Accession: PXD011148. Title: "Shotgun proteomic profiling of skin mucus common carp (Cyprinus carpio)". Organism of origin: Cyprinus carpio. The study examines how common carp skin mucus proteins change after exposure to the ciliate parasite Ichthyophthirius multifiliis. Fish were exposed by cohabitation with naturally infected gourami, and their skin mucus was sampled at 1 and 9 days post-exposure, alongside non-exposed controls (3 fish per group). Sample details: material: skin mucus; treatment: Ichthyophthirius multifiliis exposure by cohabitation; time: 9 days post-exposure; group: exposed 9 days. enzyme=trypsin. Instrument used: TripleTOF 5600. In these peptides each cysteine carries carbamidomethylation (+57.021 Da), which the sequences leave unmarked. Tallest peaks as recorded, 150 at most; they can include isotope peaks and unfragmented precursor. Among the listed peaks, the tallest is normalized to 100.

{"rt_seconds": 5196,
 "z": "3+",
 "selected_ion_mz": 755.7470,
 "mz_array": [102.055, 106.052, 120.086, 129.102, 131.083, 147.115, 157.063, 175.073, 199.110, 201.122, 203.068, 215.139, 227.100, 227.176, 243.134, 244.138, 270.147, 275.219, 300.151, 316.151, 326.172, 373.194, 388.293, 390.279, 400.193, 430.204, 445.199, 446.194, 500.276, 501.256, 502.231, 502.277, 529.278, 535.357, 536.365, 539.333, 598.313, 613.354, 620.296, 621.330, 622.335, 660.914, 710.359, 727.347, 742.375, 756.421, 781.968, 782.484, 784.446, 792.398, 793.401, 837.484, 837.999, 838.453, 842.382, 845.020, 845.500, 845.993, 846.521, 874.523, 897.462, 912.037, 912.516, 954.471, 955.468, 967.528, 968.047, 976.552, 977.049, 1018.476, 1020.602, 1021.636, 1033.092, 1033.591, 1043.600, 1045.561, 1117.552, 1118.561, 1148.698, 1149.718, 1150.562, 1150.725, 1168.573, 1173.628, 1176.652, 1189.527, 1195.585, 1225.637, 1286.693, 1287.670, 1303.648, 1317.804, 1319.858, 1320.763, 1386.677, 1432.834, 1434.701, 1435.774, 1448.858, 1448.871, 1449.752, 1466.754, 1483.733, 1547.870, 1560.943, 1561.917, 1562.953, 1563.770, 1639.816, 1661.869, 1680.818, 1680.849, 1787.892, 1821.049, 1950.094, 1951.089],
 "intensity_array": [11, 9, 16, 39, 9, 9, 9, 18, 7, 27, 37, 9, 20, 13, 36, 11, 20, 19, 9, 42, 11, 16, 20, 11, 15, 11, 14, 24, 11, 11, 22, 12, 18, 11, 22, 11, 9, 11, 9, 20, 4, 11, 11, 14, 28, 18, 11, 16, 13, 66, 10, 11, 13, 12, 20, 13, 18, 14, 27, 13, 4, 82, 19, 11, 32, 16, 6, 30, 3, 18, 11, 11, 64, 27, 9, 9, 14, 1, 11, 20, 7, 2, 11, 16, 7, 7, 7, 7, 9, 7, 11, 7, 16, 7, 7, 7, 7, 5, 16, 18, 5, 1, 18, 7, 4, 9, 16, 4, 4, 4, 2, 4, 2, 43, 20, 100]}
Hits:
* SDLEMQIEGLKEELVYLKK (high)
Theoretical neutral mass: 2264.1974 Da | Precursor mass error: +9.6 ppm | Matched intensity: 18% | Cleavages seen: 9 of 18 | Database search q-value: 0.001 | Protein match: IF rod domain-containing protein (LOC109047310, A0A8C2BDE3) | Location: 197-215 | Organism: Cyprinus carpio
Fragment annotation: 102.055 is Imm-E | 129.102 is y1-H2O | 147.115 is y1 | 175.073 is a2 | 203.068 is b2 | 316.151 is b3 | 388.293 is y3 | 445.199 is b4 | 845.500 is y14 2+ | 874.523 is y7-H2O | 1149.718 is y9 | 1150.725 is y9 isotope | 1448.858 is y12 | 1561.917 is y13 | 1821.049 is y15 | 1950.094 is y16